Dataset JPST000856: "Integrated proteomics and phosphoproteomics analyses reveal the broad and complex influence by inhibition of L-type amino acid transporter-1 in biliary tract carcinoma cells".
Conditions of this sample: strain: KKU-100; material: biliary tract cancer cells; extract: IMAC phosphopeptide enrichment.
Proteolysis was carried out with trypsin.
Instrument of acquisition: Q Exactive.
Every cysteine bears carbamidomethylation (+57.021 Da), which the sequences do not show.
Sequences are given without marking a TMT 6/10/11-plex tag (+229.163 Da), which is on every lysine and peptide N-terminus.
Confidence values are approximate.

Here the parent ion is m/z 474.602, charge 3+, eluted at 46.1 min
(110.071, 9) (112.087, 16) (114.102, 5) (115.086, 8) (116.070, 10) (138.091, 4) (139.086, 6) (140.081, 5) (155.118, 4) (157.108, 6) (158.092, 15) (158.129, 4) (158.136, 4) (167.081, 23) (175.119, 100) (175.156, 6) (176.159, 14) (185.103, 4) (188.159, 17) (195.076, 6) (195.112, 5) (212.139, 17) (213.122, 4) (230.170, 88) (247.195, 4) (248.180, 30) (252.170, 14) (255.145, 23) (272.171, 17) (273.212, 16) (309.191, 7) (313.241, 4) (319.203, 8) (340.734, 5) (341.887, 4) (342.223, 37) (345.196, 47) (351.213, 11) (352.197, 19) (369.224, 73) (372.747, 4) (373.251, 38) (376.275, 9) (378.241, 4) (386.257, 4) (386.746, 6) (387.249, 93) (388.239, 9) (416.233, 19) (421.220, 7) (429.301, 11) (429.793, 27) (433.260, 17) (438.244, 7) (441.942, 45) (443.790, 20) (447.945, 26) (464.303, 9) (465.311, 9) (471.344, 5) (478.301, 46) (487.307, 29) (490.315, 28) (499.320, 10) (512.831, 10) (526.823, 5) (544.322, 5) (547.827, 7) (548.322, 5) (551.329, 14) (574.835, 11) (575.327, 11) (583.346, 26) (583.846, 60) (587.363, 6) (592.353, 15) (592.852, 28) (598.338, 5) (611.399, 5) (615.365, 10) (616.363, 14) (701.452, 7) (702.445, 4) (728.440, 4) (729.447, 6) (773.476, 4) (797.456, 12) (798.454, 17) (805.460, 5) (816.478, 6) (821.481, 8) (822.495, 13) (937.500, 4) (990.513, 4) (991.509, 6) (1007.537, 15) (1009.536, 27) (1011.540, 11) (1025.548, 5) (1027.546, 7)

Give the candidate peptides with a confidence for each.
1) DAKIS(+79.97)PPR, high

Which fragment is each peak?
112.087: immonium R-NH3, 157.108: y1-H2O, 158.092: y1-NH3, 175.119: y1, 230.170: cleaved tag, 255.145: y2-NH3, 272.171: y2, 345.196: b1, 351.213: y3-H2O, 352.197: y3-NH3, 369.224: y3, 378.241: b3-H2O++, 387.249: b3++, 388.239: a2, 416.233: b2, 438.244: y4-H3PO4, 441.942: parent-H3PO4+++, 443.790: b4++, 478.301: b5-H3PO4++, 490.315: y7-H3PO4++, 526.823: b6-H3PO4++, 551.329: y5-H3PO4

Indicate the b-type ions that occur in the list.
b1, b2, b3 and b4.

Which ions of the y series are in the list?
y1, y2 and y3.

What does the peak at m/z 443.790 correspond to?
The annotation at m/z 443.790 is b4++, which stands for the first 4 residues (DAKI), charge 2+.